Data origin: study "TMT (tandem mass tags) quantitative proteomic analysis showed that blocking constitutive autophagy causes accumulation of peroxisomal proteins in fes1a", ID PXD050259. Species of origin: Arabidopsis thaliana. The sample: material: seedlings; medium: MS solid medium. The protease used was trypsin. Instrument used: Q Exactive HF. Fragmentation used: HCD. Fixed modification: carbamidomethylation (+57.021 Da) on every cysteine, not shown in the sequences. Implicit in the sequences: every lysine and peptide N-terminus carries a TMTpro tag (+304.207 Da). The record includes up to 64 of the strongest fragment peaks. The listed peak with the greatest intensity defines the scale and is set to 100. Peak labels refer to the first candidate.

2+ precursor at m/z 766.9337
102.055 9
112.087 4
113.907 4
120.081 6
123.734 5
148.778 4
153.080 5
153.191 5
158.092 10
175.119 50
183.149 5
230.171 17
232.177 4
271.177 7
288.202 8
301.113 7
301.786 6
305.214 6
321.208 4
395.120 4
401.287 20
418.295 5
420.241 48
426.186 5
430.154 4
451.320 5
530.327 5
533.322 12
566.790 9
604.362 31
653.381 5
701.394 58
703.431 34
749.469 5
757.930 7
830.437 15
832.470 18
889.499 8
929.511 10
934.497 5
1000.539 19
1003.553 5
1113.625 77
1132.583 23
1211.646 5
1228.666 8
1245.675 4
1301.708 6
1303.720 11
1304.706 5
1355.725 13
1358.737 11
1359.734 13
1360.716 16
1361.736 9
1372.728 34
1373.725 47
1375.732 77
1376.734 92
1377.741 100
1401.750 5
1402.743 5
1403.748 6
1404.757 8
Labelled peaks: y1 (175.119); y2 (288.202); y3 (401.287); y4 (530.327); y6 (701.394); y7 (830.437); y8 (929.511); y9 (1000.539); y10 (1113.625); b1 (420.241); b2 (533.322); b3 (604.362); b4 (703.431); b5 (832.470); b6 (889.499); b7 (1003.553); b8 (1132.583); b9 (1245.675); b10 (1358.737); y1-NH3 (158.092); y2-NH3 (271.177); parent-H2O++ (757.930); int(EGN) (301.113); int(EGNE) (430.154); E immonium (102.055); R-NH3 immonium (112.087); tag ion (305.214); b10 isotope (1359.734)
First choice: DLAVEGNEIIR
ID confidence: 99%
Modified residues: only the fixed ones | Formula: C60[13C]7H114N16[15N]2O22 | Theoretical neutral mass: 1531.8531 Da | Source protein: Ribulose bisphosphate carboxylase large chain (rbcL, O03042) | Organism: Arabidopsis thaliana | Residues the ladder does not order: none